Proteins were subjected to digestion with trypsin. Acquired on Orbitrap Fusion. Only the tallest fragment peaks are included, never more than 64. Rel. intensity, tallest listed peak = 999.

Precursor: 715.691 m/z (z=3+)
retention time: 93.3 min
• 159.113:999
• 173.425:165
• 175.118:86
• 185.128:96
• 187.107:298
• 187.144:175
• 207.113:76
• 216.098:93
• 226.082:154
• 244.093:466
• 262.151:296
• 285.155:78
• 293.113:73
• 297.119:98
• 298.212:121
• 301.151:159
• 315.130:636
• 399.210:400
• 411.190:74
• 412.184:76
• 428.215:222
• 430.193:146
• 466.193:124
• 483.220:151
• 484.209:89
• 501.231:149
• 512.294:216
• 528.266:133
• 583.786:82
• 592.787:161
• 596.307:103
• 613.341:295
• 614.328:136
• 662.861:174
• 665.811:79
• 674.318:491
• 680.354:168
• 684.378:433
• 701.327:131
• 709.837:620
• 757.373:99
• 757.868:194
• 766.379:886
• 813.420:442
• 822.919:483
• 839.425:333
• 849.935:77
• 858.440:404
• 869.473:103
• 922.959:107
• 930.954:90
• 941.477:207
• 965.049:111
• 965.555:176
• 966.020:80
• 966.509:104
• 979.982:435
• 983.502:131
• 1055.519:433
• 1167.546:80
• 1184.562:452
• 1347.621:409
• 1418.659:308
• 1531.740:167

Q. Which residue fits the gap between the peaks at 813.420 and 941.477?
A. Subtraction gives 128.057, which matches the residue mass of glutamine (Q) (128.059).

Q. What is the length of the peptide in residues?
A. It has 19 residues.

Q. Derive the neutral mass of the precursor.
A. 2144.051 Da, found by subtracting 1.00728 from the m/z and multiplying the difference by 3.

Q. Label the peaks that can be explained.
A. 175.118 = y1, 262.151 = y2, 399.210 = y3, 512.294 = y4, 613.341 = y5, 684.378 = y6, 813.420 = y7, 941.477 = y8, 1055.519 = y9, 528.266 = y9++, 1184.562 = y10, 592.787 = y10++, 1347.621 = y11, 674.318 = y11++, 1418.659 = y12, 709.837 = y12++, 1531.740 = y13, 766.379 = y13++, 822.919 = y14++, 858.440 = y15++, 922.959 = y16++, 979.982 = y17++, 187.107 = b2, 301.151 = b3, 430.193 = b4, 501.231 = b5, 1167.546 = y10-NH3, 583.786 = y10-H2O++, 665.811 = y11-NH3++, 701.327 = y12-NH3++, 757.373 = y13-H2O++, 757.868 = y13-NH3++, 412.184 = b4-H2O, 483.220 = b5-H2O, 484.209 = b5-NH3, 596.307 = b6-H2O, 159.113 = a2, 185.128 = internal AI, 216.098 = internal NE-CO, 226.082 = internal NE-H2O, 244.093 = internal NE, 293.113 = internal YE, 297.119 = internal NEA-H2O, 298.212 = internal AIL, 315.130 = internal NEA, 428.215 = internal NEAI

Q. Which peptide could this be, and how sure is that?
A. SVNEAILAYENQEATLHSR
Confidence in the match: near certain, 99%

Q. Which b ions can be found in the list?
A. b2, b3, b4 and b5.

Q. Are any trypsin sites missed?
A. Missed sites: 0.

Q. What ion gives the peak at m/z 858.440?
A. The annotation at m/z 858.440 is y15++, which stands for the last 15 residues (AILAYENQEATLHSR), charge 2+.

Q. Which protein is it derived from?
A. DNA-directed RNA polymerase subunit beta' (rpoC, A0AA41K4W1, Enterocloster citroniae), residues 526 to 544.